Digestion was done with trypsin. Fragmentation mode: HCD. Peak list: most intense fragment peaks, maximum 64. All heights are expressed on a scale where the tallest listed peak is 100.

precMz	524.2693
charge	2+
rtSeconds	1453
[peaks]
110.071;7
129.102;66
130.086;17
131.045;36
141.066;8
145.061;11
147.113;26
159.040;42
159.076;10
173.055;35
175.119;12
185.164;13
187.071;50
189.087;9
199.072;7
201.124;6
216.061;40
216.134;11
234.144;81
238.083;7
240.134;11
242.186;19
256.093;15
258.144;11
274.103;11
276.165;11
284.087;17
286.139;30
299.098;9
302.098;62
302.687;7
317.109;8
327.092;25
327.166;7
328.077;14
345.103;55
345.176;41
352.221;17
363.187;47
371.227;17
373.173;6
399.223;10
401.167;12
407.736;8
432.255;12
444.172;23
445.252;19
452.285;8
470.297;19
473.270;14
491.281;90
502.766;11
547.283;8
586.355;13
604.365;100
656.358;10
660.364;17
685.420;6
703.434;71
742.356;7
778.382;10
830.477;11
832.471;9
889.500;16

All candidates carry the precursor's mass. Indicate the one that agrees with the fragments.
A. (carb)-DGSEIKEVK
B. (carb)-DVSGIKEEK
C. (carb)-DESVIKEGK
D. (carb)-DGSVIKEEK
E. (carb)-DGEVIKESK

Answer E: (carb)-DGEVIKESK. Number of matched b and y ions: 6 for A, 4 for B, 4 for C, 6 for D and 15 for E.

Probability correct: 0.99
Peak assignments: y1 = 147.11 | y2 = 234.14 | y3 = 363.19 | y4 = 491.28 | y5 = 604.37 | y5²⁺ = 302.69 | y6 = 703.43 | y6²⁺ = 352.22 | y7 = 832.47 | y8 = 889.50 | y8²⁺ = 445.25 | b1 = 159.04 | b2 = 216.06 | b3 = 345.10 | b4 = 444.17 | y1-H2O = 129.10 | y1-NH3 = 130.09 | y2-H2O = 216.13 | y3-H2O = 345.18 | y4-H2O = 473.27 | y5-H2O = 586.36 | y6-H2O = 685.42 | y7-H2O²⁺ = 407.74 | b3-H2O = 327.09 | a1 = 131.05 | a3 = 317.11 | internal-GE-CO = 159.08 | internal-GE = 187.07 | internal-KE-H2O = 240.13 | internal-IK = 242.19 | internal-KE = 258.14 | internal-GEV = 286.14 | internal-IKE = 371.23 | internal-GEVI = 399.22 | internal-EVIK = 470.30